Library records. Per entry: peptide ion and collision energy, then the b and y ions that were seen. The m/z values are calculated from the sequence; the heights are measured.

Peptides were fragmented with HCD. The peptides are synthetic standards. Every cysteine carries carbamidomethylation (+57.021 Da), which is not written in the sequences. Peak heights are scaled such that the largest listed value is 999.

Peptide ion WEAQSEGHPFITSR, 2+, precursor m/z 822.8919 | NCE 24
1329.655 <270> <y12>
1282.585 <140> <b11>
1258.617 <120> <y11>
1169.501 <50> <b10>
1130.559 <370> <y10>
1043.527 <120> <y9>
925.380 <549> <b8>
914.484 <310> <y8>
857.463 <120> <y7>
731.299 <50> <b6>
729.852 <140> <y13++>
720.404 <909> <y6>
665.331 <999> <y12++>
629.812 <110> <y11++>
602.257 <50> <b5>
515.225 <90> <b4>
476.283 <110> <y4>
387.166 <120> <b3>
363.199 <290> <y3>
316.129 <190> <b2>
262.151 <100> <y2>
175.119 <70> <y1>

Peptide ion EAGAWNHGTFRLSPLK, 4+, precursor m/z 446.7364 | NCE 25
728.396 <60> <y12++>
635.357 <140> <y11++>
578.335 <160> <y10++>
552.299 <70> <y15+++>
528.620 <999> <y14+++>
509.806 <90> <y9++>
509.612 <190> <y13+++>
485.933 <839> <y12+++>
481.295 <10> <y8++>
423.907 <200> <y11+++>
385.893 <50> <y10+++>
357.250 <10> <y3>
201.087 <10> <b2>
147.113 <100> <y1>

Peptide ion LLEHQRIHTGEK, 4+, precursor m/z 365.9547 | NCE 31
968.527 <60> <y8>
777.437 <70> <b6>
684.367 <50> <y6>
617.818 <400> <y10++>
571.283 <100> <y5>
553.297 <999> <y9++>
493.277 <20> <b4>
484.767 <460> <y8++>
449.909 <400> <y11+++>
438.902 <30> <b11+++>
434.225 <380> <y4>
420.738 <140> <y7++>
412.214 <180> <y10+++>
389.222 <50> <b6++>
369.200 <629> <y9+++>
343.198 <20> <b8+++>
333.177 <290> <y3>
286.145 <20> <y5++>
276.155 <60> <y2>
227.175 <60> <b2>
217.616 <20> <y4++>
147.113 <430> <y1>

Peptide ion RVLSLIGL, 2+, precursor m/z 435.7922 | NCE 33
739.482 <290> <b7>
682.461 <519> <b6>
569.377 <999> <b5>
456.293 <150> <b4>
369.261 <20> <b3>
302.207 <30> <y3>
189.123 <569> <y2>
132.102 <340> <y1>

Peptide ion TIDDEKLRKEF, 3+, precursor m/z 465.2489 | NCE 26
692.409 <10> <y5>
646.846 <130> <y10++>
590.304 <999> <y9++>
532.790 <60> <y8++>
475.277 <70> <y7++>
410.756 <20> <y6++>
215.139 <80> <b2>
166.086 <10> <y1>

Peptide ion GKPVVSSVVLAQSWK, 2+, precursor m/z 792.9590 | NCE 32
1399.794 <290> <y13>
1302.742 <180> <y12>
1203.673 <739> <y11>
1104.605 <999> <y10>
1017.573 <330> <y9>
930.541 <200> <y8>
853.514 <50> <b9>
831.472 <430> <y7>
732.404 <340> <y6>
700.401 <240> <y13++>
619.320 <370> <y5>
568.345 <40> <b6>
548.283 <220> <y4>
481.313 <90> <b5>
420.224 <270> <y3>
382.245 <70> <b4>
333.192 <150> <y2>
283.176 <50> <b3>
186.124 <380> <b2>
147.113 <190> <y1>

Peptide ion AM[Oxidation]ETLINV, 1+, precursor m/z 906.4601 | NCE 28
789.381 <241> <b7>
675.338 <632> <b6>
562.254 <999> <b5>
449.170 <655> <b4>
348.122 <505> <b3>
232.129 <218> <y2>
219.080 <448> <b2>